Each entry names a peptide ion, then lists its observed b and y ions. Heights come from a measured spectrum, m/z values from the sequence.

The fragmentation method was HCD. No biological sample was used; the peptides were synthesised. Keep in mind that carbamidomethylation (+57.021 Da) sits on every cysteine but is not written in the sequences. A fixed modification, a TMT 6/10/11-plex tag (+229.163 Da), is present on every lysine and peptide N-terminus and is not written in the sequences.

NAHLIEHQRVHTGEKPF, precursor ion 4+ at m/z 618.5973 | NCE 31
-----
  263.1390; 49 "y2"
  276.6582; 74 "b3++"
  333.2003; 73 "b4++"
  389.7423; 22 "b5++"
  415.2502; 19 "b2"
  443.5844; 6 "b9+++"
  454.2580; 34 "y6++"
  476.6034; 6 "y10+++"
  522.2897; 41 "y11+++"
  522.7930; 13 "b7++"
  552.3091; 67 "b3"
  555.9760; 13 "b12+++"
  565.3039; 14 "y12+++"
  572.3217; 4 "y8++"
  574.9832; 11 "b13+++"
  586.8223; 16 "b8++"
  602.9986; 18 "y13+++"
  620.3969; 11 "y3"
  640.6933; 27 "y14+++"
  650.3722; 13 "y9++"
  664.8729; 6 "b9++"
  665.3932; 26 "b4"
  686.3796; 4 "y15+++"
  714.4071; 41 "b10++"
  737.0833; 76 "b15+++"
  778.4773; 7 "b5"
  782.9365; 100 "b11++"
  806.4610; 25 "y5"
  847.4522; 100 "y12++"
  903.9943; 72 "y13++"
  907.5199; 29 "b6"
  926.4924; 11 "b14++"
  960.5363; 20 "y14++"
-----

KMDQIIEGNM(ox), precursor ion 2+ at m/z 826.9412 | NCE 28
-----
  166.0532; 26 "y1"
  280.0962; 17 "y2"
  337.1176; 17 "y3"
  466.1602; 14 "y4"
  537.8228; 51 "b5++"
  579.2443; 9 "y5"
  587.4281; 9 "b1"
  594.3647; 69 "b6++"
  658.8860; 100 "b7++"
  687.3968; 29 "b8++"
  718.4686; 3 "b2"
  744.4183; 71 "b9++"
  820.3869; 6 "y7"
  833.4955; 29 "b3"
  961.5541; 9 "b4"
  1074.6382; 17 "b5"
  1187.7223; 20 "b6"
  1316.7648; 14 "b7"
  1373.7863; 6 "b8"
-----

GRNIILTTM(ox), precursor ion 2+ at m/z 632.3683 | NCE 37
-----
  166.0532; 53 "y1"
  267.1009; 33 "y2"
  335.7135; 27 "b4++"
  392.2556; 60 "b5++"
  448.7976; 60 "b6++"
  499.3214; 53 "b7++"
  549.8453; 53 "b8++"
  557.3357; 100 "b3"
  670.4198; 13 "b4"
  783.5038; 47 "b5"
  896.5879; 33 "b6"
  997.6356; 20 "b7"
-----